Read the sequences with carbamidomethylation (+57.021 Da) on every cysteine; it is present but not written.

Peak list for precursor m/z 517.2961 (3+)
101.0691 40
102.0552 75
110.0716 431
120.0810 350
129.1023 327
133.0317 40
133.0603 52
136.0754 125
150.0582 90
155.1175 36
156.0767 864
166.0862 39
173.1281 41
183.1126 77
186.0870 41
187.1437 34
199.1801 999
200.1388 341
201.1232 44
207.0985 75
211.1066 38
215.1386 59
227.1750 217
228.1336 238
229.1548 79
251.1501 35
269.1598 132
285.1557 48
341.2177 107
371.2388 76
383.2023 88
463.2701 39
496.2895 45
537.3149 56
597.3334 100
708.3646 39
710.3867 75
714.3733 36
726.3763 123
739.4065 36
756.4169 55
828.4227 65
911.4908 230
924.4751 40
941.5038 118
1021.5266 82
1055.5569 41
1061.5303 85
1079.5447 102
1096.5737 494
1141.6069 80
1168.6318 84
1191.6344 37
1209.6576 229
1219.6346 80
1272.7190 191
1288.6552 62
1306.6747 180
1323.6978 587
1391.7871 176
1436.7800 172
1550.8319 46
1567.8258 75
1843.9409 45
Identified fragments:
ion	m/z
y1 +H	156.08
y2 +L	269.16
y3 +N	383.20
y4 +L	496.29
y5 +T	597.33
y6 +E	726.38
y8 +GK	911.49
y10 +GQ	1096.57
y11 +L	1209.66
y12 +N	1323.70
y13 +I	1436.78
b2 +LI	227.18
b3 +N	341.22
y2-H2O	251.15
y6-H2O	708.36
y10-NH3	1079.54
y11-H2O	1191.63
y12-NH3	1306.67
y13-NH3^2	710.39
a2	199.18
int GQ	186.09
int TL-CO	187.14
int IN-CO	200.14
int TL	215.14
int IN	228.13
int NLG	285.16
immonium Q	101.07
immonium E	102.06
immonium H	110.07
Leading candidate: LINLGQGKETLNLH
Conf.: 99%
PTMs: none
Molecular formula: C68H116N20O21
Monoisotopic mass: 1548.8624 Da
Mass error: +2.6 ppm
Matched intensity: 67%
Cleavages seen: 11 of 13
From protein: Galectin-2 (Lgals2, Q9CQW5)
Location: 32-45
Taxon: Mus musculus

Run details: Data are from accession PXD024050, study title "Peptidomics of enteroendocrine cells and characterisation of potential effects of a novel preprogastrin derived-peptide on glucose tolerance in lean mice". Sample from Mus musculus. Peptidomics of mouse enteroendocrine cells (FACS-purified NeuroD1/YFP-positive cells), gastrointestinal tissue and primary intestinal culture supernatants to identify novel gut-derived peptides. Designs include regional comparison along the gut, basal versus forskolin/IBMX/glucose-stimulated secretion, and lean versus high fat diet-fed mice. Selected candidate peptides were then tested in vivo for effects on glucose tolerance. Digestion enzyme: none used. Spectra were acquired on Q Exactive.